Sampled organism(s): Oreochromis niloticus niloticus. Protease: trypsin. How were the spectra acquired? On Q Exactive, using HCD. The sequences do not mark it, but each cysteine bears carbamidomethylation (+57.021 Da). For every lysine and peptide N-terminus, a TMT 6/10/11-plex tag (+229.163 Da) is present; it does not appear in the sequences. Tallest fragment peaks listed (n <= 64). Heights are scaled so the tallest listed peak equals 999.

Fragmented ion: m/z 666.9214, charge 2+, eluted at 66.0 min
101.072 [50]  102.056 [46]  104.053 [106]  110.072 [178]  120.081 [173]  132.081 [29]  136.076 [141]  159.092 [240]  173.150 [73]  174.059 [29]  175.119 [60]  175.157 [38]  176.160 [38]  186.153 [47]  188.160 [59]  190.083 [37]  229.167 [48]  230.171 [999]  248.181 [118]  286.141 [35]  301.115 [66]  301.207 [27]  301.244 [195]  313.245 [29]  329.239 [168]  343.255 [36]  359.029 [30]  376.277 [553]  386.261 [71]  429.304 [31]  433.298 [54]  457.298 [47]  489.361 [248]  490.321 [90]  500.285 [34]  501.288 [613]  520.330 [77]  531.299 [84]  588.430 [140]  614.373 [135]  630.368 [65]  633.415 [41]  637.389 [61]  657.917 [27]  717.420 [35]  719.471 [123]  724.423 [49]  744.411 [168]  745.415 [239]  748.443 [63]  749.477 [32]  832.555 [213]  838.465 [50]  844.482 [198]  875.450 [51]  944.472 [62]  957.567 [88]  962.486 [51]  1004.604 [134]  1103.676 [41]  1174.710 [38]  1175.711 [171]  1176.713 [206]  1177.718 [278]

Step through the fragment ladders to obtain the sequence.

Given a precursor m/z of 666.9214 and a charge of 2+, the neutral mass equals 1331.828 Da.

The y-ion series, read from the C-terminus, with a start of 19.018 (water plus a proton):
y1 376.277: +357.259 = K(+229.16)
y2 489.361: +113.084 = L/I
y3 588.430: +99.069 = V
y4 719.471: +131.041 = M
y5 832.555: +113.084 = L/I
y7 1004.604: +172.049 = possibly D + G (order not shown)
Last y ion to MH+: 328.23 = V with the terminal +229.16

From a start of one proton (1.007), the b ions read from the N-terminal end:
b1 329.239: +328.232 = V with the terminal +229.16
b2 386.261: +57.022 = G
b3 501.288: +115.027 = D
b4 614.373: +113.085 = L/I
b5 745.415: +131.042 = M
b6 844.482: +99.067 = V
b7 957.567: +113.085 = L/I
MH+ - H2O - last b ion: 357.26 = K(+229.16)

Peptide matched to the spectrum: VGDIMVIK, computed mass 1331.825 Da. The masses do not tell L from I, so that choice is not read from the ladders.

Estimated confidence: confident
Interpreted peaks: imm(M) 104.053, whole tag 230.171, internal GDI 286.141, a1 301.244, b1 329.239, y1 376.277, b2 386.261, y2 489.361, b3 501.288, y3 588.430, b4 614.373, p-H2O^2+ 657.917, a5 717.420, y4 719.471, b5 745.415, y5 832.555, b6 844.482, b7 957.567, y7 1004.604